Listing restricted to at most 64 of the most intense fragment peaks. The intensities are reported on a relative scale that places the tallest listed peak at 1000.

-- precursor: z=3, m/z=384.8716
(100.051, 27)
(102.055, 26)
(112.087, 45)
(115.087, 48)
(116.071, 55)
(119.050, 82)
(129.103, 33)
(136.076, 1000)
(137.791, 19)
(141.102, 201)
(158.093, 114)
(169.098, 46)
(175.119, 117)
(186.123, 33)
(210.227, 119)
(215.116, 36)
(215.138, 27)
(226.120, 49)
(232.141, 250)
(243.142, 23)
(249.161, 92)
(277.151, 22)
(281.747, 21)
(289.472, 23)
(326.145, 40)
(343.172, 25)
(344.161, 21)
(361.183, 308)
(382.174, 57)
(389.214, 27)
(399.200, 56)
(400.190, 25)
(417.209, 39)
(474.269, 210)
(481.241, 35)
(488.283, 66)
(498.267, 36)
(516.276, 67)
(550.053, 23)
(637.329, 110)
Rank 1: [+57.0215]-KGSSVYIEGR [80%]; else K[+57.0215]GSSVYIEGR [10%]
Protein: Single-stranded DNA-binding protein (ssb, P59927)
Taxon: Cupriavidus necator
Observed mass: 1151.593 Da
Interpreted peaks (best match):
* 136.08 = Y immonium
* 361.18 = y3
* 232.14 = y2
* 474.27 = y4
* 175.12 = y1
* 158.09 = y1-NH3
* 637.33 = y5
* 516.28 = b5
* 488.28 = a5
* 399.20 = b4-H2O
* 226.12 = b2-NH3
* 112.09 = R-NH3 immonium
* 417.21 = b4
* 498.27 = b5-H2O
* 215.12 = y2-NH3
* 481.24 = b9-NH3++
* 186.12 = b1
* 389.21 = a4
* 102.06 = E immonium
* 343.17 = y3-H2O
* 243.14 = b2
* 344.16 = y3-NH3

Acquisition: Organism of origin: Cupriavidus necator H16. The sample: strain: Re2058/pCB113 (derived from H16); material: promoter pull-down eluate from crude protein extract; medium: mineral salts medium with canola oil and urea; treatment: promoter DNA pull-down. The digesting enzyme was trypsin. Run on Q Exactive HF. Fragment m/z values are singly charged equivalents where a charge could be assigned, and as recorded otherwise.